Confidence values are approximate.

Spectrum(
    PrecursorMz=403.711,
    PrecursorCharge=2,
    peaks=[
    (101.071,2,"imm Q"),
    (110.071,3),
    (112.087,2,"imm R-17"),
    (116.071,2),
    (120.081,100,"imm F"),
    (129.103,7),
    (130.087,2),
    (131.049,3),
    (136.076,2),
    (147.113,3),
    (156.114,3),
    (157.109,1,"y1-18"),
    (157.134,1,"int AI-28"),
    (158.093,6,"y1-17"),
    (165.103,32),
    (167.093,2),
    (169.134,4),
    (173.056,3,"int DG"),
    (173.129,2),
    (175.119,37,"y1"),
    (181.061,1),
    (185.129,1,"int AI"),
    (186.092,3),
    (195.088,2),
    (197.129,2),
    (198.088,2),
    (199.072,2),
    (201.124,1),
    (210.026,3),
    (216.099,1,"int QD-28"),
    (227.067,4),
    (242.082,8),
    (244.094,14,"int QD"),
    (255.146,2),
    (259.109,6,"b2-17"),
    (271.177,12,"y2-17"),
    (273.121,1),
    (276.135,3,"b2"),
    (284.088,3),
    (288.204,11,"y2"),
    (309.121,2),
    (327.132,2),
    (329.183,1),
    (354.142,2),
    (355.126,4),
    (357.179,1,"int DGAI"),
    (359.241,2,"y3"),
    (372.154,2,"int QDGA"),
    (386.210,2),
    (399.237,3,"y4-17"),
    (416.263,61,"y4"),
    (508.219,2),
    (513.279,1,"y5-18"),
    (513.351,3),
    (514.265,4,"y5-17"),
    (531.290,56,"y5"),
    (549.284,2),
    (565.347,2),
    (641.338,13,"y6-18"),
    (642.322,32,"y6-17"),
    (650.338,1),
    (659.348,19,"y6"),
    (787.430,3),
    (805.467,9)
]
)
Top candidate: FQDGAIR, 99%
Modified residues: none
Chemical formula: C35H55N11O11
Monoisotopic mass: 805.4083 Da
Explained intensity: 75%
Organism: Mus musculus
Measured neutral mass: 805.407 Da
Order not shown by the fragments: none

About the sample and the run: Biological source: Mus musculus. Digest: trypsin. Instrument | Orbitrap Fusion Lumos. Where isotope peaks gave a fragment's charge, it was converted to its singly charged m/z.